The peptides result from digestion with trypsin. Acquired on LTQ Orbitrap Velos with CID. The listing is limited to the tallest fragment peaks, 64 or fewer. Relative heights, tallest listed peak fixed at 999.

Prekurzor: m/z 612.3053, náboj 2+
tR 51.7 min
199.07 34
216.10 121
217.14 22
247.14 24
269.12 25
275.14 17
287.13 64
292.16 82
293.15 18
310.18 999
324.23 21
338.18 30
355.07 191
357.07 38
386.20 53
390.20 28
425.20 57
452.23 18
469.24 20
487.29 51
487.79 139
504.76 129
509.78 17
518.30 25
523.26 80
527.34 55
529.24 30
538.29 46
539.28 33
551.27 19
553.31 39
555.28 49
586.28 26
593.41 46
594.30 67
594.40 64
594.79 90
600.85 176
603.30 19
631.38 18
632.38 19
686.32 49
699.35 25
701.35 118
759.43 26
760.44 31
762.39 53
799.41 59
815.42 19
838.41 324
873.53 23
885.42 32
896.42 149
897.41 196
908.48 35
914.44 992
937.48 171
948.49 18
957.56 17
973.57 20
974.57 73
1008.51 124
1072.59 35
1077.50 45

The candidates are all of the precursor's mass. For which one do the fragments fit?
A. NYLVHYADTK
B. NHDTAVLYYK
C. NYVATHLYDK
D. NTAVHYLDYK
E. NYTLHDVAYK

Which one? D, NTAVHYLDYK. Totals of matched b and y ions: 2 for A, 4 for B, 7 for C, 18 for D and 4 for E.

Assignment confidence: 99%
Peak annotations:
310.18	y2
425.20	y3
538.29	y4
701.35	y5
838.41	y6
937.48	y7
469.24	y7 2+
1008.51	y8
504.76	y8 2+
555.28	y9 2+
216.10	b2
287.13	b3
386.20	b4
523.26	b5
686.32	b6
799.41	b7
914.44	b8
1077.50	b9
292.16	y2-H2O
293.15	y2-NH3
199.07	b2-NH3
269.12	b3-H2O
896.42	b8-H2O
897.41	b8-NH3
603.30	parent-H2O 2+
529.24	internal-HYLD